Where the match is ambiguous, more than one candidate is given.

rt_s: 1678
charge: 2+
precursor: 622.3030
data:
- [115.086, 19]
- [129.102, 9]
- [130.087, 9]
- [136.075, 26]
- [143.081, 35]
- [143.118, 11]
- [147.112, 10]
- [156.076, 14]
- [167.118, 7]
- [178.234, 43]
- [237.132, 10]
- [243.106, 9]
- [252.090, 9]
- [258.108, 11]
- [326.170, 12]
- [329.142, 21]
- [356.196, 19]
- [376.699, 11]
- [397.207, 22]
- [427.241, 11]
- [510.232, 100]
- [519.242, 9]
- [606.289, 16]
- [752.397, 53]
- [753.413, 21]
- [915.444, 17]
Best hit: AAADYPEVALSH
How sure: almost certain, 99%
Competing matches: -
Mods: none
Monoisotopic mass: 1242.5881 Da
Bond coverage: 6 of 11
Measured neutral mass: 1242.591 Da
Termini: one end was not made by the enzyme
Fragment annotation:
ion	m/z
a2	115.09
imm Y	136.08
b2	143.08
y1	156.08
y2	243.11
int. AAD	258.11
int. PEV	326.17
b4	329.14
y3	356.20
y7(2+)	376.70
int. PEVA	397.21
y7	752.40
y8	915.44

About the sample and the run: Material from Pyropia haitanensis was analysed. The protease used was trypsin. Fragmentation: HCD; instrument: Orbitrap Fusion Lumos.